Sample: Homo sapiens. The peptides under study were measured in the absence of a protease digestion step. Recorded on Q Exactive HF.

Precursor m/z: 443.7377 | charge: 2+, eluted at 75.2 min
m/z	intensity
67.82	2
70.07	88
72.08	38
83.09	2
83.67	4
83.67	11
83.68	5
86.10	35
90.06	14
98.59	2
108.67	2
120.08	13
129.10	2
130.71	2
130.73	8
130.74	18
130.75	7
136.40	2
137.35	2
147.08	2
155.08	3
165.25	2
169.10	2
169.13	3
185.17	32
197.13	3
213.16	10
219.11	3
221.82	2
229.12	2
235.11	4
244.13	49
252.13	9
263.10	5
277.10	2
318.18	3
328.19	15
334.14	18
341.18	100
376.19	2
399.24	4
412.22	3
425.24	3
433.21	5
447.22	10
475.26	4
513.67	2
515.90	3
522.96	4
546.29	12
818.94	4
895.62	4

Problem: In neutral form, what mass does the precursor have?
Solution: Subtract 1.00728 from the m/z and multiply the result by 2: 885.461 Da.

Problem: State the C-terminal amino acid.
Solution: Residue: alanine (A).

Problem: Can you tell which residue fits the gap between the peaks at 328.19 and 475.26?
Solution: With a residue mass of 147.07, phenylalanine (F) matches the gap of 147.07.

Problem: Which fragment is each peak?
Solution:
90.06	y1
147.08	y2
244.13	y3
341.18	y4
412.22	y5
213.16	b2
328.19	b3
475.26	b4
546.29	b5
185.17	a2
155.08	internal PG
169.10	internal AP
219.11	internal FA
229.12	internal LD
235.11	internal DF-CO
252.13	internal PPG
263.10	internal DF
334.14	internal DFA
376.19	internal LDF
447.22	internal LDFA
70.07	P immonium
72.08	V immonium
86.10	L/I immonium
120.08	F immonium

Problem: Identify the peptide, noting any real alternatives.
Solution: VLDFAPPGA
Match probability: 0.99

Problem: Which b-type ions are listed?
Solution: b2, b3, b4 and b5.